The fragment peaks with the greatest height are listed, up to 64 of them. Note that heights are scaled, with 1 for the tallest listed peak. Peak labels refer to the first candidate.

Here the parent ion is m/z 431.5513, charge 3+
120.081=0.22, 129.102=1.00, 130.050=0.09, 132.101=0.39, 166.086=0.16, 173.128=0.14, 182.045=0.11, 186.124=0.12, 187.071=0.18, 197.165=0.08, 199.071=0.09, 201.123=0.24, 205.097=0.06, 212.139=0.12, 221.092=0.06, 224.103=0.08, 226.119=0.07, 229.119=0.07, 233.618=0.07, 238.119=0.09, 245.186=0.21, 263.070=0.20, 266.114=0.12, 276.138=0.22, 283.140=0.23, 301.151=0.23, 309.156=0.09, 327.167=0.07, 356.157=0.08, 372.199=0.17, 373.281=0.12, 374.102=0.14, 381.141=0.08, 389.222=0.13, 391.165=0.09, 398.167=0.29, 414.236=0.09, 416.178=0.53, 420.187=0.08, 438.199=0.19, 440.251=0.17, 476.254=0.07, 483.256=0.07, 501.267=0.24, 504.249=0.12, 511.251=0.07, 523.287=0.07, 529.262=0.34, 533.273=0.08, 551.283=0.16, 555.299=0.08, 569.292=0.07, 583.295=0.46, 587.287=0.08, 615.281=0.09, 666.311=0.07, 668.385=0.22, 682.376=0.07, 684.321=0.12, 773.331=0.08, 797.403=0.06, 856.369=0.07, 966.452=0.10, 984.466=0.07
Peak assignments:
132.101	y1
245.186	y2
373.281	y3
301.151	b3
416.178	b4
529.262	b5
773.331	b7
283.140	b3-H2O
398.167	b4-H2O
511.251	b5-H2O
856.369	b8-CH4SO
984.466	b9-CH4SO
501.267	a5
389.222	internal-M(+15.99)KI
391.165	internal-DM(+15.99)K
414.236	internal-GKDL
504.249	internal-DM(+15.99)KI
Likeliest peptide: DGKDLEDM(+15.99)KIL (secure, 99%)
Modifications: oxidation on M8 | Chemical formula: C54H93N13O21S | Calculated monoisotopic mass: 1291.6330 Da | Share of listed intensity explained: 33% | Cleavages seen: 7 of 10 | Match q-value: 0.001 | Protein: Probable aconitate hydratase, mitochondrial (aco-2, P34455) | Position in protein: 569-579 | Organism: Caenorhabditis elegans

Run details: The sample analysed here came from Caenorhabditis elegans. The enzyme used for digestion was chymotrypsin.